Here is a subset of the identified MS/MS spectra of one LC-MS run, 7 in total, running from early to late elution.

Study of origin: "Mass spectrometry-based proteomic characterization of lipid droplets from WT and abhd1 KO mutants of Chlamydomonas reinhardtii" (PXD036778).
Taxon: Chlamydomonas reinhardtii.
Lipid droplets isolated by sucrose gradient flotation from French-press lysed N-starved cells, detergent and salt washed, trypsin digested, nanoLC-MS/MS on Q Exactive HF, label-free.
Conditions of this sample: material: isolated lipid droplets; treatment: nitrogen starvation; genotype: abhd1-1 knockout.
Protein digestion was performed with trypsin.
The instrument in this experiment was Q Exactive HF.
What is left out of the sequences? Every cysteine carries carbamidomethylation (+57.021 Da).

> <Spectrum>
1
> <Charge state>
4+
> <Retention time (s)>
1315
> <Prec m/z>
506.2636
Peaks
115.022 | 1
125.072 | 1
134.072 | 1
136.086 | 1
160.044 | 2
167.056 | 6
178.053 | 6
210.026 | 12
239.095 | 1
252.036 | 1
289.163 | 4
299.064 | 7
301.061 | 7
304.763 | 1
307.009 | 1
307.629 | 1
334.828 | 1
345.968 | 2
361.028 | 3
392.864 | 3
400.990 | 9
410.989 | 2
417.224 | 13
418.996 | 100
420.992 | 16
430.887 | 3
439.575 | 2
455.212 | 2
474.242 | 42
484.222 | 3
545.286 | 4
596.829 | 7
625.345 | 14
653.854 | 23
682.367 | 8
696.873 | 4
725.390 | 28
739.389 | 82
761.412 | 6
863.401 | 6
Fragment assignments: y3 = 289.16; y5 = 417.22; y6 = 474.24; y7 = 545.29; b13²⁺ = 596.83; b14²⁺ = 625.35; b15²⁺ = 653.85; b16²⁺ = 682.37; b18²⁺ = 739.39
Possible sequences:
  VRLTPSRPGGGGGGGGGGAGGAGGR (90%)
Mass error: -0.5 ppm
Bond coverage: 8 of 24
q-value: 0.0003
Taxon: Chlamydomonas reinhardtii
Order taken from the database: V1-G13, G21-A22, G23-R25

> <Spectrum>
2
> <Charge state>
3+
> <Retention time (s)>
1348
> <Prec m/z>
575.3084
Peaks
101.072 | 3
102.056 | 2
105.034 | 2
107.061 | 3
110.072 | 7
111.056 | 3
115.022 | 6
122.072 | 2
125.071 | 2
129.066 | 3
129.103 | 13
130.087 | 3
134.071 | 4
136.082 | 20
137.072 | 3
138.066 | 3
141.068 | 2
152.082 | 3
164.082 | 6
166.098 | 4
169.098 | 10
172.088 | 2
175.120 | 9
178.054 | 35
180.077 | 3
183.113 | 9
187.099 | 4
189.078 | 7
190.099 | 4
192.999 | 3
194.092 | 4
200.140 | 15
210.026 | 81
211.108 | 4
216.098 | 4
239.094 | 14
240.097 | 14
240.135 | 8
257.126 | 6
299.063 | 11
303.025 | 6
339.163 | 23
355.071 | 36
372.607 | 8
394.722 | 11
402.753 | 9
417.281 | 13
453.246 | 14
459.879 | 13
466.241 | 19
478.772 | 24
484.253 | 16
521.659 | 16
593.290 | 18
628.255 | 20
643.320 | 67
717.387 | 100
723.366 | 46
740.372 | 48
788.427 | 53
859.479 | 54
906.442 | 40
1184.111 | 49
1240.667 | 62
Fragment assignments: y4 = 417.28; y8 = 717.39; y9 = 788.43; y9²⁺ = 394.72; y10 = 859.48; y15 = 1240.67; b4 = 484.25; b7 = 723.37; y1-H2O = 129.10; y1-NH3 = 130.09; y17-NH3²⁺ = 740.37; b2-NH3 = 211.11; b3-NH3 = 339.16; b4-H2O = 466.24; a1 = 101.07; a2 = 200.14; int AG = 129.07; int PA = 169.10; int PAA = 240.14; int QQ = 257.13; int VQQP = 453.25; immonium E = 102.06
Possible sequences:
  QVQQPAAAAAAGGGEKAAK (90%)
Mass error: +1.2 ppm
Bond coverage: 6 of 18
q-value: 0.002
Taxon: Chlamydomonas reinhardtii
Order taken from the database: Q1-Q4, P5-A7, G12-E15, K16-K19

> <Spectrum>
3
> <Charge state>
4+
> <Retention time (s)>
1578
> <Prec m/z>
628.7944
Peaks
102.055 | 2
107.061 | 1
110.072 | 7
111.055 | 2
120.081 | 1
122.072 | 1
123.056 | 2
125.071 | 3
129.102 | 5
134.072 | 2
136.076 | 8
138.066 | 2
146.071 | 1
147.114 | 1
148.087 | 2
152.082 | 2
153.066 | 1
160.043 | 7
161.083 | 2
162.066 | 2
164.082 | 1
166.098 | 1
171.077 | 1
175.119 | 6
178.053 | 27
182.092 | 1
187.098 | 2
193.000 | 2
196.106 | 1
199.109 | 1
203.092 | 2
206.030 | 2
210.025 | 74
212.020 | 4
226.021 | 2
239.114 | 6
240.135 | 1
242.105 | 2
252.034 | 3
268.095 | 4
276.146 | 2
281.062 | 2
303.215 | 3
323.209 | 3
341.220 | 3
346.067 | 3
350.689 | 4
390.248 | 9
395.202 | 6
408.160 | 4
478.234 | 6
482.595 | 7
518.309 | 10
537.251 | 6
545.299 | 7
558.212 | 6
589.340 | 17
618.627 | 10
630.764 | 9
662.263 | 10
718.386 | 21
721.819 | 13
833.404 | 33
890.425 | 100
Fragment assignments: y1 = 175.12; y2 = 303.22; y3 = 390.25; y4 = 518.31; y5 = 589.34; y6 = 718.39; y6³⁺ = 240.14; y7 = 833.40; y8 = 890.43; b2 = 239.11; b4 = 395.20; y6-H2O²⁺ = 350.69; b2-H2O²⁺ = 111.06; immonium E = 102.06; immonium H = 110.07; immonium Y = 136.08
Possible sequences:
  HTGVM[+15.9949]VGM[+15.9949]GQKDSYVGDEAQSKR (90%)
Mass error: +0.1 ppm
Bond coverage: 10 of 22
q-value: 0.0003
Taxon: Chlamydomonas reinhardtii
Order taken from the database: H1-T2, G3-V4, M5-V15

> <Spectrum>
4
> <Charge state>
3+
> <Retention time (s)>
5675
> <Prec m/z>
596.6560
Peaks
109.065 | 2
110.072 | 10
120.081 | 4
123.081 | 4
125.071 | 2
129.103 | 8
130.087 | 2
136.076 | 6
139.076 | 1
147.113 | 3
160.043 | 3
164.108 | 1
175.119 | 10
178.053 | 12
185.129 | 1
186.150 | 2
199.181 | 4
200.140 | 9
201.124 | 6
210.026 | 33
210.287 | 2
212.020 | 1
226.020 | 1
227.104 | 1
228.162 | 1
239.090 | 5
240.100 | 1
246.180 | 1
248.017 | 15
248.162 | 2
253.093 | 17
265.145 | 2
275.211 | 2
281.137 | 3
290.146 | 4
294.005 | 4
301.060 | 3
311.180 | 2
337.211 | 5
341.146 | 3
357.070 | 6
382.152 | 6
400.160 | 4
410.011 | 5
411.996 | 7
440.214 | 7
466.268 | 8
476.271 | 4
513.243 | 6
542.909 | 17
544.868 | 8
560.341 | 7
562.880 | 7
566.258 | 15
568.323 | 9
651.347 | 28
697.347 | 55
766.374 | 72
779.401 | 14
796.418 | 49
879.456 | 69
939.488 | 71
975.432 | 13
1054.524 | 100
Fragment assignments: y1 = 147.11; y2 = 246.18; y4 = 466.27; y6 = 651.35; y7 = 766.37; y8 = 879.46; b6 = 697.35; b7 = 796.42; y1-H2O = 129.10; y1-NH3 = 130.09; b7-NH3 = 779.40; a2 = 201.12; int PEN = 341.15; int PENV = 440.21; immonium Y = 136.08
Possible sequences:
  DLKPENVLIDGQGYVK (99%)
Mass error: -0.2 ppm
Bond coverage: 8 of 15
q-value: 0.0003
Taxon: Chlamydomonas reinhardtii
Order taken from the database: D1-N6, G11-Q12, G13-Y14

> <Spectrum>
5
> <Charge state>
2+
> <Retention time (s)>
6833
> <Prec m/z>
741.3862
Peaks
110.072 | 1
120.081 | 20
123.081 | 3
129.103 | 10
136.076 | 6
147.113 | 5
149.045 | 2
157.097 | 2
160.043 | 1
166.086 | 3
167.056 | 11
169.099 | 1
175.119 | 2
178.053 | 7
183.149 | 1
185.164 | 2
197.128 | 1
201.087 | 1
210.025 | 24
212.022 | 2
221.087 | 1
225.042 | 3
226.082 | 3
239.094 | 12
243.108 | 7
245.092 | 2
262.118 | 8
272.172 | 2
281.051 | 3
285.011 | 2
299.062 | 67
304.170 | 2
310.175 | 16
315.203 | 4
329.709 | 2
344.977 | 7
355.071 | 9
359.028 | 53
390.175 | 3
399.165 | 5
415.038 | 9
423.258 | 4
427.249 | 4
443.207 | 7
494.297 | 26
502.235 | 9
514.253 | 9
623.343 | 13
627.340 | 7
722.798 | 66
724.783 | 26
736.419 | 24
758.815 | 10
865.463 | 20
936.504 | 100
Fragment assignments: y1 = 147.11; y2 = 310.18; y3 = 423.26; y4 = 494.30; y5 = 623.34; y6 = 736.42; y7 = 865.46; y8 = 936.50; b2 = 157.10; b3 = 304.17; a2 = 129.10; int FNQ = 390.18; immonium F = 120.08; immonium Y = 136.08
Possible sequences:
  GVFNQAEIEALYK (99%)
Mass error: +1.1 ppm
Bond coverage: 10 of 12
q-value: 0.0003
Taxon: Chlamydomonas reinhardtii
Order taken from the database: G1-V2, N4-Q5

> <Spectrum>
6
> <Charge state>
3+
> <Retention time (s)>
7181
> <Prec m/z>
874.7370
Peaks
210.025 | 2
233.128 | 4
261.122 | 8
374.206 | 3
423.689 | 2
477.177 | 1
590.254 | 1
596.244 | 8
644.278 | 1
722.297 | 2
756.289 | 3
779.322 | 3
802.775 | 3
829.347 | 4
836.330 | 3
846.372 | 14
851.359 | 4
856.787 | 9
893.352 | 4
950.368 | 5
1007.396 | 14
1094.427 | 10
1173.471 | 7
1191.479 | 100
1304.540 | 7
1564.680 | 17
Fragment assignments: y8 = 722.30; y10 = 836.33; y11 = 893.35; y12 = 950.37; y13 = 1007.40; y14 = 1094.43; y15 = 1191.48; y15²⁺ = 596.24; y18 = 1564.68; b4 = 477.18; b5 = 590.25; b8 = 846.37; y15-H2O = 1173.47; b8-NH3 = 829.35; int PY-CO = 233.13; int PY = 261.12; int PYL = 374.21
Possible sequences:
  SM[+15.9949]QNLANALVPYLPSGGGGGGGGDDSSK (90%)
Mass error: -5.2 ppm
Bond coverage: 11 of 27
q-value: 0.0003
Taxon: Chlamydomonas reinhardtii
Order taken from the database: S1-N4, A6-A8, L9-V10, P11-L13, G21-K28

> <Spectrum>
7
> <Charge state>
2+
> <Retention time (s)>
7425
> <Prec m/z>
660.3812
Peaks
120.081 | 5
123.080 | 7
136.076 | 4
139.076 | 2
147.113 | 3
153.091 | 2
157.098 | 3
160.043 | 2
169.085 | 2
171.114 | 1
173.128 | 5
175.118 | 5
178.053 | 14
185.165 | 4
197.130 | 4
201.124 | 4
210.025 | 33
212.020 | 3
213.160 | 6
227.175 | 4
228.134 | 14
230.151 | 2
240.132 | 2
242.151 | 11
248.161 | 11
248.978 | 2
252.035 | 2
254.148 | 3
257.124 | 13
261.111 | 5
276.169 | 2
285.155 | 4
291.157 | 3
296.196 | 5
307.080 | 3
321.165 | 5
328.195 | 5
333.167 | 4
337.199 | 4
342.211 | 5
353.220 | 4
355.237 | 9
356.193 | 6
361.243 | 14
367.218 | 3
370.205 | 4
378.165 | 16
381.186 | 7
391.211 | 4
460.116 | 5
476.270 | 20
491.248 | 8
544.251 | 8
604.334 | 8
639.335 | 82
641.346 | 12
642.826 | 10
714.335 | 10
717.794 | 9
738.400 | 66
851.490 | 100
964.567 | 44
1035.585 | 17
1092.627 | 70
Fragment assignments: y1 = 147.11; y2 = 248.16; y3 = 361.24; y4 = 476.27; y5 = 639.34; y6 = 738.40; y7 = 851.49; y8 = 964.57; y10 = 1092.63; b3 = 228.13; b4 = 285.16; b5 = 356.19; y2-H2O = 230.15; a5 = 328.20; int VG = 157.10; int AV = 171.11; int LV-CO = 185.17; int LV = 213.16; int LL = 227.18; int GAL = 242.15; int VYD = 378.17; int LVYD = 491.25; immonium Y = 136.08
Possible sequences:
  GAVGALLVYDITK (99%)
Mass error: -1.4 ppm
Bond coverage: 10 of 12
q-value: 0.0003
Taxon: Chlamydomonas reinhardtii
Order taken from the database: G1-V3